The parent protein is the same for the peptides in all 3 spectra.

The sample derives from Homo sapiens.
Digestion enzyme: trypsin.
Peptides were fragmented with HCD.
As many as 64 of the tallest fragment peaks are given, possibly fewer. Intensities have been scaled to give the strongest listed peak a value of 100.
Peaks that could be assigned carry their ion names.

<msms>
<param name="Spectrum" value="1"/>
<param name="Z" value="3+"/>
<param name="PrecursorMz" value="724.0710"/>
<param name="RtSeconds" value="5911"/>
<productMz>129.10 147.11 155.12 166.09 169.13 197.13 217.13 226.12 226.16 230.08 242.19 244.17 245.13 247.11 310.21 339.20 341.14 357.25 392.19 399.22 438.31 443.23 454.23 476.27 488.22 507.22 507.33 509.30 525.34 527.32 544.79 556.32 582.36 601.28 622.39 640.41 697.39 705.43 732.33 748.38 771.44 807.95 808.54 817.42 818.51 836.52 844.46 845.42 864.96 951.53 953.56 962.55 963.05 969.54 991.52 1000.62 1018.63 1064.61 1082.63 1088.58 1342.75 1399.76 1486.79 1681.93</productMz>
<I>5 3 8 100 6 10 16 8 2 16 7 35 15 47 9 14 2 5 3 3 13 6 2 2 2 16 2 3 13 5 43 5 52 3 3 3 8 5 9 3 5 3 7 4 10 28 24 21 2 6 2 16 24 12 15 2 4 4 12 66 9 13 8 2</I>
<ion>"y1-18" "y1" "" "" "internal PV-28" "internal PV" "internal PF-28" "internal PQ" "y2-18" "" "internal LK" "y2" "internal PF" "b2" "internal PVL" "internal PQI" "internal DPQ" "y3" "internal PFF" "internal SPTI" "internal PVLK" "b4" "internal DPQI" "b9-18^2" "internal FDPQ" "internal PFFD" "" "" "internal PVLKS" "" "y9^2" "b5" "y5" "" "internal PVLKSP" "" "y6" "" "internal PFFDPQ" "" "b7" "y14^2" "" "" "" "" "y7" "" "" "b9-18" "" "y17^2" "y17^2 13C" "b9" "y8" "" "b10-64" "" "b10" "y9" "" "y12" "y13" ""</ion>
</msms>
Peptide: VM[+15.9949]PVLKSPTIPFFDPQIPK
Estimated probability: 0.99
Other candidates: nothing close

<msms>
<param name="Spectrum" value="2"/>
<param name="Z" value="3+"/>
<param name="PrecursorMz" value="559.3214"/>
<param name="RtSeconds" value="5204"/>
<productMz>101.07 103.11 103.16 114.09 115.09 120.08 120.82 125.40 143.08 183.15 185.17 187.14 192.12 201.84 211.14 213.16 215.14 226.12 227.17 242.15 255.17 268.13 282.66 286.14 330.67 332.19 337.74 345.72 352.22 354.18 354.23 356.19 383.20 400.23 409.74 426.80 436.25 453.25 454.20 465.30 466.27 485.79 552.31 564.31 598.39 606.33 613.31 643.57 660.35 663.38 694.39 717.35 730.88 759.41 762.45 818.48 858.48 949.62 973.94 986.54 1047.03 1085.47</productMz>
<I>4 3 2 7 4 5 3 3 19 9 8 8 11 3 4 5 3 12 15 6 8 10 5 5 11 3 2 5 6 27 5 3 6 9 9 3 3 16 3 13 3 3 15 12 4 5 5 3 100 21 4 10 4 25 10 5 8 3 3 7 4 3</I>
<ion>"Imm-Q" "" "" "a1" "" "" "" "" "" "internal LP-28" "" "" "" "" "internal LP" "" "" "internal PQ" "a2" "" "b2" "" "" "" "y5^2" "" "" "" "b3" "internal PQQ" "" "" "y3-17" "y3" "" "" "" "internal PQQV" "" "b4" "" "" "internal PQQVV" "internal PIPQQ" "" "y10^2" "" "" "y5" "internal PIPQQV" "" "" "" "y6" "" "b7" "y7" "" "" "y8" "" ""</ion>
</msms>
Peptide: [+42.0106]-VLPIPQQVVPYPQR
Estimated probability: 0.99
Other candidates: nothing close

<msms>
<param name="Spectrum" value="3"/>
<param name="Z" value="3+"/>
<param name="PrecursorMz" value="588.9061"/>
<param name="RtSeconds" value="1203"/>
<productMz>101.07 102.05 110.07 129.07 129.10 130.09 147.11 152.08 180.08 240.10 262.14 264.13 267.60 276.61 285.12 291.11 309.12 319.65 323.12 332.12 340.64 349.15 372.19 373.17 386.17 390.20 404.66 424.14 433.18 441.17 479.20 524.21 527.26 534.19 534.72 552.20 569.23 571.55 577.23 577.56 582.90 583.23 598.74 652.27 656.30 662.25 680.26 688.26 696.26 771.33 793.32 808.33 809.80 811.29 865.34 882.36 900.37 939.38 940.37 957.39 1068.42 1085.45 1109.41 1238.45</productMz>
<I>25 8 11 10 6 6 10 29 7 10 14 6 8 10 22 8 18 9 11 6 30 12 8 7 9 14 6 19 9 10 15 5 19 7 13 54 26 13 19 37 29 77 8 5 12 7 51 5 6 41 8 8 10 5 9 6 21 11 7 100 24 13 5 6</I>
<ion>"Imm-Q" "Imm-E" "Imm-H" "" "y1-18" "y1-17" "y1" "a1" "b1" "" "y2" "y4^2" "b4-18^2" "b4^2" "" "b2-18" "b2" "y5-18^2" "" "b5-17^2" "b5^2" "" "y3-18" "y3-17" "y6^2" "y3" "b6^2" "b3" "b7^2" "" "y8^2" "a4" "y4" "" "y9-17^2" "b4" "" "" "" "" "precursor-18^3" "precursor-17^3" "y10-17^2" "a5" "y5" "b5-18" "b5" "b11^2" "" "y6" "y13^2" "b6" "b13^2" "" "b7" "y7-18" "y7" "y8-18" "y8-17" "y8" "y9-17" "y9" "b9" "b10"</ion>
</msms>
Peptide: [+42.0106]-HEDQQQGEDEHQDK
Estimated probability: 0.99
Other candidates: nothing close

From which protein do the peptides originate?
Beta-casein (CSN2, P05814).

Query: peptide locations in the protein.
HEDQQQGEDEHQDK (41-54), VMPVLKSPTIPFFDPQIPK (114-132), VLPIPQQVVPYPQR (176-189).

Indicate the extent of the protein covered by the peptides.
The sequence coverage is 47 of 226 residues, equal to 21%.